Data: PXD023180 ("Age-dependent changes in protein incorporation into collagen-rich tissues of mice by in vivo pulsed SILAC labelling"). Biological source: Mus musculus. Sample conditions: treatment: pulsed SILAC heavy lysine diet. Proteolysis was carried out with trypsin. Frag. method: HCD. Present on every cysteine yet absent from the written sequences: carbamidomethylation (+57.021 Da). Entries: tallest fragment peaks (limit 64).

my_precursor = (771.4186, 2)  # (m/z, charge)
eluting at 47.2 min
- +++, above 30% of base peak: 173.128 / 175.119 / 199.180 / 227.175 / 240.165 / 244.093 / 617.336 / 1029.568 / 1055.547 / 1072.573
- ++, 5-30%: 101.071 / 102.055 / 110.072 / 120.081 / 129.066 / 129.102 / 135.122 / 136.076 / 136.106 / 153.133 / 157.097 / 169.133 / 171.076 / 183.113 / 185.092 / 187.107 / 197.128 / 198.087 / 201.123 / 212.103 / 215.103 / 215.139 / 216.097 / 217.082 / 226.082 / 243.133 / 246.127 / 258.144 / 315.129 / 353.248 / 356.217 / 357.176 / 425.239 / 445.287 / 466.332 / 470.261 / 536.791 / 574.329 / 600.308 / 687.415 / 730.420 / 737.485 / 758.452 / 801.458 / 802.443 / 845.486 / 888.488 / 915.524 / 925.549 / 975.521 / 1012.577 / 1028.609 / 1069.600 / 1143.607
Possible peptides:
1. LLENPSSALGDIR[+0.9840]R (90%)
Precursor mass error: +1.1 ppm | Protein: Cartilage intermediate layer protein 2 (Cilp2, D3Z7H8) | Species: Mus musculus
Peak assignments:
102.055	immonium E
175.119	y(1)
199.180	a(2)
227.175	b(2)
356.217	b(3)
357.176	internal LEN
445.287	y(3)
470.261	b(4)
536.791	y(10)^2
600.308	y(5)-17
617.336	y(5)
730.420	y(6)
801.458	y(7)
888.488	y(8)
975.521	y(9)
1055.547	y(10)-17
1072.573	y(10)